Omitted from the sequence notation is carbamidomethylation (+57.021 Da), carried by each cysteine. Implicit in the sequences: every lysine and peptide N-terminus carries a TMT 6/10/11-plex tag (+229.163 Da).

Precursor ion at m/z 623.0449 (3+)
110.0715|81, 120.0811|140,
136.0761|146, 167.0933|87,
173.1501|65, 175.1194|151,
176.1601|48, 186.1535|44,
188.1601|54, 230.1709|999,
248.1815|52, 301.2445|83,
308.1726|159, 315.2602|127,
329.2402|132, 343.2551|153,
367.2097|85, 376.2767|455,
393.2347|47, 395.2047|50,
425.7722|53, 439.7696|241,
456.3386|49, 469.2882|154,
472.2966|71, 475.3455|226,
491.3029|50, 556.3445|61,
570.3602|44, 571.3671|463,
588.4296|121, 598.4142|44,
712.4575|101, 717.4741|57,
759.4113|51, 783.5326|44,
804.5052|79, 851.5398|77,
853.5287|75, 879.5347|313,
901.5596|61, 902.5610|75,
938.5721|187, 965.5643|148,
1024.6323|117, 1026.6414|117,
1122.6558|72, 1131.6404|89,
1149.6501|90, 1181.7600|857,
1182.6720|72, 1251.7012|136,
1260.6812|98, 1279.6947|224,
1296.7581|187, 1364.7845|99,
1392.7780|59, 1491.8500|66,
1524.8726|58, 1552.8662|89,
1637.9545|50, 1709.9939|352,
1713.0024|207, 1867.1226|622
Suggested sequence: LEASELFKDK
Certainty: 90%
PTMs: only the fixed ones | Elemental formula: C77[13C]12H146N15[15N]3O24 | Bonds covered: 5 of 9 | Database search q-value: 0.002
Labelled peaks:
376.2767	y1
491.3029	y2
1524.8726	y9
343.2551	b1
472.2966	b2
759.4113	b5
1491.8500	b9
315.2602	a1
1867.1226	precursor
120.0811	immonium F
230.1709	intact tag

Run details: In terms of species, the sample is from Homo sapiens. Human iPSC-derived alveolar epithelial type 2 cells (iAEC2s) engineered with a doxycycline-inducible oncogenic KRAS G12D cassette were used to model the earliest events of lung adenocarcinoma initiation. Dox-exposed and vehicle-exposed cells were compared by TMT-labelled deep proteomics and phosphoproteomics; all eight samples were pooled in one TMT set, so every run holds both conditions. Digest: trypsin. The data come from Q Exactive HF-X. The software merged each recognised isotope cluster into one peak at charge 1.